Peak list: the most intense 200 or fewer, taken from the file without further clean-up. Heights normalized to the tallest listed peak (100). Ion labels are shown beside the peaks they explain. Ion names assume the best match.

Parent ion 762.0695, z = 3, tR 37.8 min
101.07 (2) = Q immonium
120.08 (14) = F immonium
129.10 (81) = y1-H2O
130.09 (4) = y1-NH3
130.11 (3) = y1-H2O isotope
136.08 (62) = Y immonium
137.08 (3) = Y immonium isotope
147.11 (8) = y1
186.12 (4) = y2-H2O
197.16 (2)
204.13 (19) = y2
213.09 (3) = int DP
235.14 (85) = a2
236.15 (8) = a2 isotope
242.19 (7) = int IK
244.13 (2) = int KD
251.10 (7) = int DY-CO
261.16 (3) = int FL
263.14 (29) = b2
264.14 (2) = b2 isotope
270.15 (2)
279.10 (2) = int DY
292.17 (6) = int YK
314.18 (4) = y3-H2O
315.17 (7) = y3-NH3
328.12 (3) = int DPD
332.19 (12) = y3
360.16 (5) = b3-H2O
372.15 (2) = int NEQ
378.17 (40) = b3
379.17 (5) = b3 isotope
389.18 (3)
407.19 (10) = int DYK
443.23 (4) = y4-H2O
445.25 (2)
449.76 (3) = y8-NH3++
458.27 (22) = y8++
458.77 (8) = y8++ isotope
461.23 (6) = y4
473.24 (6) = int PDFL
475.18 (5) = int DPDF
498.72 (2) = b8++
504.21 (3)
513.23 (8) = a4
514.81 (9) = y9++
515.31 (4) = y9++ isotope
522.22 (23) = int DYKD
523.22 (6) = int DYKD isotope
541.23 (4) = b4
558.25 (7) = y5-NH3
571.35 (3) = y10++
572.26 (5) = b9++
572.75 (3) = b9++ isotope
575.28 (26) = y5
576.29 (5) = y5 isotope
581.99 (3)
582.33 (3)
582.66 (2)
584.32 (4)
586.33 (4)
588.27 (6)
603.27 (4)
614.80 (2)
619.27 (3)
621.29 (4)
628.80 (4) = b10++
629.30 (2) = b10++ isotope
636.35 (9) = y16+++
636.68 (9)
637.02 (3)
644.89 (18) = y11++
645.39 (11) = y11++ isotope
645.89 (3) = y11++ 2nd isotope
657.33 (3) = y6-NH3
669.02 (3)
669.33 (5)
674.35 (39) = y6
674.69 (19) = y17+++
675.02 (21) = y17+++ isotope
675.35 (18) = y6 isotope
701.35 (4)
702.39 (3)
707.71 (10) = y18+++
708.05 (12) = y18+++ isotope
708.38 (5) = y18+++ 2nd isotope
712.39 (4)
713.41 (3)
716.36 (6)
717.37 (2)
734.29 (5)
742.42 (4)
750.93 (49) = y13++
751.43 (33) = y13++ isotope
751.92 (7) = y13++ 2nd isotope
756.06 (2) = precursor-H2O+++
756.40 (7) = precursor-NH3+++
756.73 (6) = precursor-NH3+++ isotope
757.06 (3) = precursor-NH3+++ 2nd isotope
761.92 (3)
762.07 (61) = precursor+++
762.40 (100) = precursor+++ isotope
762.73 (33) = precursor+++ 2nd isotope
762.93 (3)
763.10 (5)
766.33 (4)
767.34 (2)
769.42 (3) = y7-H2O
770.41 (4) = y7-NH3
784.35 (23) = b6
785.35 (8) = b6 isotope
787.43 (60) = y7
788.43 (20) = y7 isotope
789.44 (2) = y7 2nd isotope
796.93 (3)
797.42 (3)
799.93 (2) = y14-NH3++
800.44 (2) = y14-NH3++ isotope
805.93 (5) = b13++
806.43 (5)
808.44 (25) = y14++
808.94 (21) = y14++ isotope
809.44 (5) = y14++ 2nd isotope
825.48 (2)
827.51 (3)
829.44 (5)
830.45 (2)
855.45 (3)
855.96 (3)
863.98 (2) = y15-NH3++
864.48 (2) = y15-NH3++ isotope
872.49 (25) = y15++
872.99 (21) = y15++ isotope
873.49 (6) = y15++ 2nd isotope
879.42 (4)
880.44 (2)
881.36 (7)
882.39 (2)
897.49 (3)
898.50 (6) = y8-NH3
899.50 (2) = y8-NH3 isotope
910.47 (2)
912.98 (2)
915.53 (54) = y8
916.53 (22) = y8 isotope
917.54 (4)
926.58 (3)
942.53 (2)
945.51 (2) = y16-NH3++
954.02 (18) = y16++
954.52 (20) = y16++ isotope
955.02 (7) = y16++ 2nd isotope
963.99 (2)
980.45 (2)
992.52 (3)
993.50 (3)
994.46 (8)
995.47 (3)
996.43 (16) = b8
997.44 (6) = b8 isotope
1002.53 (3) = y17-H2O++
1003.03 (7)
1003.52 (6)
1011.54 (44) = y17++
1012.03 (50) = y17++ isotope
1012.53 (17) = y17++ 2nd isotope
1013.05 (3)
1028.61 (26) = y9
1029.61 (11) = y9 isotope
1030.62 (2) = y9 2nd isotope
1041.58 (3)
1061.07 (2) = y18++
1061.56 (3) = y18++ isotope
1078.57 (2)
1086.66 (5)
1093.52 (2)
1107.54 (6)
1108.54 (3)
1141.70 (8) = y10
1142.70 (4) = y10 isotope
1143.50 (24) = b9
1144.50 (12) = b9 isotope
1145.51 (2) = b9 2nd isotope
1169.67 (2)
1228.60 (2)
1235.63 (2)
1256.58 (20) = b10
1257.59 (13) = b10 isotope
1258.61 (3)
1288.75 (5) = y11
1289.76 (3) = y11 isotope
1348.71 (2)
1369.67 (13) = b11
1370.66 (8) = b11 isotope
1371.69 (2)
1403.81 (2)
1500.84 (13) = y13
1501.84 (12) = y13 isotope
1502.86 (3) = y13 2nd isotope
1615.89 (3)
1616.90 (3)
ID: YVDYKDPDFLIKLVNEQGK
Confidence in the match: 99%
Runners-up: none
Monoisotopic mass: 2283.1787 Da; Error: +3.5 ppm; Matched intensity: 87%; Bonds covered: 17 of 18; From protein: Small ribosomal subunit protein bS18 (rpsR, F0RHN6); Residues: 42-60; Observed mass: 2283.187 Da

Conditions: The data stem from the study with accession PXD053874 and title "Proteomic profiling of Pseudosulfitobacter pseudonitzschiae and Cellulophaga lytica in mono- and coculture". The study covers Cellulophaga lytica and Pseudosulfitobacter pseudonitzschiae. Peptides were generated by digestion with trypsin. How were the spectra acquired? On Orbitrap Exploris 480, using HCD.